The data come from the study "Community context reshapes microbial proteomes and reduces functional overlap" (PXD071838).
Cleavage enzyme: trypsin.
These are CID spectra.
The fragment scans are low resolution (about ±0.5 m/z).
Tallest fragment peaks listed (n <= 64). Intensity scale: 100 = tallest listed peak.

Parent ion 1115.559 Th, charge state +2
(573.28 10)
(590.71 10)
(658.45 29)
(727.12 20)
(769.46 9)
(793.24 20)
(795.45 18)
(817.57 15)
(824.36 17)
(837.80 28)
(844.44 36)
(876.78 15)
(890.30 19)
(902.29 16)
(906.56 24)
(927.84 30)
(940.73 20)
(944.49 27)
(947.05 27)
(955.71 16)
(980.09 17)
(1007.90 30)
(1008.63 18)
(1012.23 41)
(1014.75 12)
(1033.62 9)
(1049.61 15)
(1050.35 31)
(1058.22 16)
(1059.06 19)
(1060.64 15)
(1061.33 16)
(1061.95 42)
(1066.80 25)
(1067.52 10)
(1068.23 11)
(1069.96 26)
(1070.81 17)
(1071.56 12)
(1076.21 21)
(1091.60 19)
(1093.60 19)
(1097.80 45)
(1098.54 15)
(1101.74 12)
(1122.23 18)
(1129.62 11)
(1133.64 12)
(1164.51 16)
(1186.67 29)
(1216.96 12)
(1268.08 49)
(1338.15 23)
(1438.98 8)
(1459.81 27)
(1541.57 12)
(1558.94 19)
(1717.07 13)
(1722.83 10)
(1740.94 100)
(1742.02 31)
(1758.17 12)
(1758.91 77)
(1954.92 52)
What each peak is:
mz,ion
658.45,y6
844.44,y8 +GE
1129.62,y11 +ALT
1459.81,y14 +NES
1558.94,y15 +V
1717.07,y17 +SA
1758.91,b18
1954.92,b20 +PV
769.46,y7-H2O
1740.94,b18-H2O
573.28,a6
1742.02,b18-H2O iso1
First choice: VVEGESAVNESALTGESVPVEK - 90%
PTMs: none
Matched intensity: 28%
Cleavages seen: 8 of 21
From protein: P-type Cu(+) transporter (SAMN02745229_03361, A0A1M6CMG8)
Residues: 279-300
Taxon: Butyrivibrio fibrisolvens